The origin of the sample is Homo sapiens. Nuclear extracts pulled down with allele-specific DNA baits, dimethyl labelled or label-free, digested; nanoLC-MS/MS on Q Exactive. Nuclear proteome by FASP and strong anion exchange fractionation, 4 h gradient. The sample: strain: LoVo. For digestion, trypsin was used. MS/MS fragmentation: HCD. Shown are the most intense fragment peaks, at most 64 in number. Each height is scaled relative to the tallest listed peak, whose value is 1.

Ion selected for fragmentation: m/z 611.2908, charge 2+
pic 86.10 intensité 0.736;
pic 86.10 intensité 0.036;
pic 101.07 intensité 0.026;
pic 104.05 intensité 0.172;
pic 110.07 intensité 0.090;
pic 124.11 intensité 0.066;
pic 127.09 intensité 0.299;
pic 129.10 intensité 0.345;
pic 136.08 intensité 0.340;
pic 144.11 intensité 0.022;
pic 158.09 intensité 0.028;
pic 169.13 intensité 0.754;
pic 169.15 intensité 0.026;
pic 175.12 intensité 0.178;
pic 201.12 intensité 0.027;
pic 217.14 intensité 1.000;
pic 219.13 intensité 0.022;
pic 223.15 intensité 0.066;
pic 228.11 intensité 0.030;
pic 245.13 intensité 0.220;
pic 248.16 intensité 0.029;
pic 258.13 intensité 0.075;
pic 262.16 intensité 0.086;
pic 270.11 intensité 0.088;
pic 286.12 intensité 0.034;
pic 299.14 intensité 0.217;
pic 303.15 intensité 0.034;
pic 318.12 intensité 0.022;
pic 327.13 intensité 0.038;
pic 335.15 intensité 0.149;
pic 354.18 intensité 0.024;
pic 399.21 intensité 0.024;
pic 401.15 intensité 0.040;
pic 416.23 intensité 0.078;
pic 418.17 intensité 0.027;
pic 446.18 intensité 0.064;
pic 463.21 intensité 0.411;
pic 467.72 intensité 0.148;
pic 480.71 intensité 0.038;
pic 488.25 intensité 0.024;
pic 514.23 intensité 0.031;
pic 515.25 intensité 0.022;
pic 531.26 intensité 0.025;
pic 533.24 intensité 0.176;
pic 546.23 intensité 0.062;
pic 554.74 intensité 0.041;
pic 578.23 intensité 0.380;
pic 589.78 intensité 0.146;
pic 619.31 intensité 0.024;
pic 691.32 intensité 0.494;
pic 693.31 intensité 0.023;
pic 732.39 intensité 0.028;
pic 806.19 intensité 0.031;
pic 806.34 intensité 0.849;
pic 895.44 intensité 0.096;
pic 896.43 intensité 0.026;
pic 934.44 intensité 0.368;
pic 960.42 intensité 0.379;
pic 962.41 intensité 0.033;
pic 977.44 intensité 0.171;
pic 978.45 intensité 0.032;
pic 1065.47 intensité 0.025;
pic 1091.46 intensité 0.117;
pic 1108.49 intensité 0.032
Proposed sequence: (+43.01)-IMKDLDQC(+57.02)R
Confidence: almost certain
Elemental formula: C48H84N16O17S2; Monoisotopic mass: 1220.5642 Da; Precursor mass error: +2.3 ppm; Explained intensity: 49%; Bonds covered: 8 of 8; Organism: Homo sapiens; Neutral mass: 1220.567 Da
Peaks accounted for:
- 175.12: y1
- 335.15: y2
- 463.21: y3
- 578.23: y4
- 691.32: y5
- 806.34: y6
- 934.44: y7
- 467.72: y7^2
- 1065.47: y8
- 533.24: y8^2
- 416.23: b3
- 531.26: b4
- 158.09: y1-17
- 318.12: y2-17
- 446.18: y3-17
- 399.21: b3-17
- 514.23: b4-17
- 129.10: a1
- 488.25: internal MKDL
- 86.10: L/I immonium
- 101.07: Q immonium
- 104.05: M immonium